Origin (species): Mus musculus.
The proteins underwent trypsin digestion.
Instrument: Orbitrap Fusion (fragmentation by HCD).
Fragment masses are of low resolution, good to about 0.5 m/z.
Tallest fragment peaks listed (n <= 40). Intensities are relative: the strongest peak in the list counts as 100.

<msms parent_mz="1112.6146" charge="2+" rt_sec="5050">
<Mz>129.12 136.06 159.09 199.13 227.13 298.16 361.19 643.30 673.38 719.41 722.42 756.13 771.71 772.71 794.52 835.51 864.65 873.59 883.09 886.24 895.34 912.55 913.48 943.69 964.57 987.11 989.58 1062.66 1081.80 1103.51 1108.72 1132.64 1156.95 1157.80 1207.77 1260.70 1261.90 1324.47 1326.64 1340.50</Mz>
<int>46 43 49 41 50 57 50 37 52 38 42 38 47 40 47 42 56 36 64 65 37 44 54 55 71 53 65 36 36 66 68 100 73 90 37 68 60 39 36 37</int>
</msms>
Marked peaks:
y10	1132.64
b10	964.57
y11	1260.70
p-18(2+)	1103.51
y19(2+)	989.58
y16(2+)	883.09
y11 M+1	1261.90
b4 or y3	361.19
y1-18	129.12
immonium Y	136.06
b8-18	719.41
Proposed peptides:
  FVGGVYGGNIKPTPFLCLTLK (0.90)
Mods: none; Molecular formula: C106H166N24O26S; Mass error: +0.9 ppm; Matched intensity: 32%; Bond coverage: 4 of 20; Protein match: Pre-mRNA-splicing factor 38A (Prpf38a, Q4FK66); Protein positions: 56-76; Species: Mus musculus; Residues whose order the peaks leave open: F1-V2, G3-V5, Y6-I10, P12-K21